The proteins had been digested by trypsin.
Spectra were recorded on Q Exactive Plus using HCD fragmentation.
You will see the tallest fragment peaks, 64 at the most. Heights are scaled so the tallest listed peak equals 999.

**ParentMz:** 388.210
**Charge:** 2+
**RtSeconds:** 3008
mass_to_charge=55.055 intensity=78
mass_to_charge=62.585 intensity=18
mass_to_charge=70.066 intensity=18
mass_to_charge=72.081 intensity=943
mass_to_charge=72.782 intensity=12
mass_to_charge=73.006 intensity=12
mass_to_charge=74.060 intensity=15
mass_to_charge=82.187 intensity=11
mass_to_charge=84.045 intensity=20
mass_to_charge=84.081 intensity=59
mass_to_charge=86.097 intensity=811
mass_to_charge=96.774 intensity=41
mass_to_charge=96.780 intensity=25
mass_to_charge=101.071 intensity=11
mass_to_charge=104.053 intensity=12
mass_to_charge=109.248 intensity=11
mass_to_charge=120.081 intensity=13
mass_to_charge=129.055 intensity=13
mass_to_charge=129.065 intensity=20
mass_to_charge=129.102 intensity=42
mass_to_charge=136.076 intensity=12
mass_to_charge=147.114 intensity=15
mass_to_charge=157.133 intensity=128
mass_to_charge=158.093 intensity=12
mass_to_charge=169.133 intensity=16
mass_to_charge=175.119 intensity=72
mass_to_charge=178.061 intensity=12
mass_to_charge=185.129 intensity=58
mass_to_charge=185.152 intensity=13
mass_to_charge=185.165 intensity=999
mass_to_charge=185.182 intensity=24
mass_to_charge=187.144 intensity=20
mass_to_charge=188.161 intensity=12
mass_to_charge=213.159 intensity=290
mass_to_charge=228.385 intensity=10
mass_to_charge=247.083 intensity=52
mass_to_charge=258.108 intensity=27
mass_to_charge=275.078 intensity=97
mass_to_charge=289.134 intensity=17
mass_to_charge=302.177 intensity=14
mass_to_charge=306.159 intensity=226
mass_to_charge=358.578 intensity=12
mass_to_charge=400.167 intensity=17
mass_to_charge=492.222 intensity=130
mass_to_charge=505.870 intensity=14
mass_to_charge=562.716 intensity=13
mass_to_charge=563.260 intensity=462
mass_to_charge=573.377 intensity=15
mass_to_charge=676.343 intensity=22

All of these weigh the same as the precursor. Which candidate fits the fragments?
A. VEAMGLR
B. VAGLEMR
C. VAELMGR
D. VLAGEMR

VLAGEMR, labeled D. Matching b and y ions: 2 for A, 3 for B, 2 for C and 6 for D.

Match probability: 0.99
Marked peaks:
72.081,V immonium
84.045,E-H2O immonium
86.097,L/I immonium
101.071,AG-CO internal
104.053,M immonium
129.065,AG internal
157.133,LA-CO internal
158.093,y1-NH3
175.119,y1
185.129,LA internal
185.165,a2
213.159,b2
258.108,AGE internal
289.134,y2-NH3
306.159,y2
492.222,y4
563.260,y5
676.343,y6